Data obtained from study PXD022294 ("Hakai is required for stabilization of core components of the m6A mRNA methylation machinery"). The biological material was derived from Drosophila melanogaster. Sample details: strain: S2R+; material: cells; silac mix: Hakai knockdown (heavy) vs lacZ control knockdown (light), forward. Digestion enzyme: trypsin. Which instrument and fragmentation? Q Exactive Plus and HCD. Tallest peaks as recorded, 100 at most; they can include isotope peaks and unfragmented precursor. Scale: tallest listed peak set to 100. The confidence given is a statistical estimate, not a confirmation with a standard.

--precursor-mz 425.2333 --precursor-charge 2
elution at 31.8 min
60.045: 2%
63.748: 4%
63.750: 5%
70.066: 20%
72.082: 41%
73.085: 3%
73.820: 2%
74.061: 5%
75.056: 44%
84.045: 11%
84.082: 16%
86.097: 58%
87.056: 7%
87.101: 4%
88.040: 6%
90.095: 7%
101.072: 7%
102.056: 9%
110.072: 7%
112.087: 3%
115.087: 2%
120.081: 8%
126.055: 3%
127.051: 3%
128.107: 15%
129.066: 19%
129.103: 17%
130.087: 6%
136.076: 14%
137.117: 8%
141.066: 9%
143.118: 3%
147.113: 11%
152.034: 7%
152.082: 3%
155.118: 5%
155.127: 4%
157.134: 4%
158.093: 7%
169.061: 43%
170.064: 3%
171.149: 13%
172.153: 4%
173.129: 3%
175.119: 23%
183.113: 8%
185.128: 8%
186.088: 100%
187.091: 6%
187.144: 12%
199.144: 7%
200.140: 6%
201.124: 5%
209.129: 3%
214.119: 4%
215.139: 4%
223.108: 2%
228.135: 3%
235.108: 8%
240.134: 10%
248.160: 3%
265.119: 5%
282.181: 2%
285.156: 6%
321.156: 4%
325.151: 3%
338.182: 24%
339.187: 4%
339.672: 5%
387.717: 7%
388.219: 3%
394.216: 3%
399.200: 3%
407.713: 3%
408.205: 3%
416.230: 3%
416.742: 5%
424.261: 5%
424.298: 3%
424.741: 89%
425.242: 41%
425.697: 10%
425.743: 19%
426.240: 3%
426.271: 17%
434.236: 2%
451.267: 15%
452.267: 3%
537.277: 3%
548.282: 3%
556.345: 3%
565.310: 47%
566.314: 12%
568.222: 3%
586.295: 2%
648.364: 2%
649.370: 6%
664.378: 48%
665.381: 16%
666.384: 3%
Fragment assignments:
175.119: y1 +R
338.182: y2 +Y
451.267: y3 +I
565.310: y4 +N
664.378: y5 +V
186.088: b2 +GQ
285.156: b3 +V
399.200: b4 +N
321.156: y2-17
434.236: y3-17
548.282: y4-17
169.061: b2-17
158.093: a2
416.230: parent-18^2
200.140: int QV-28
214.119: int VN
228.135: int QV
72.082: Imm-V
84.045: Imm-Q-17
86.097: Imm-L/I
87.056: Imm-N
101.072: Imm-Q
112.087: Imm-R-17
136.076: Imm-Y
73.085: Imm-V isotope
87.101: Imm-L/I isotope
170.064: b2-17 isotope
187.091: b2 isotope
339.187: y2 isotope
452.267: y3 isotope
566.314: y4 isotope
665.381: y5 isotope
666.384: y5 2nd isotope
Assignment: GQVNIYR
Probability: 98%
Alternative assignments: -
Theoretical neutral mass: 848.4505 Da | Bond coverage: 5 of 6 | Protein: 60S ribosomal export protein NMD3 (Nmd3, Q9UB80) | Residues: 464-470 | Order taken from the database: G1-Q2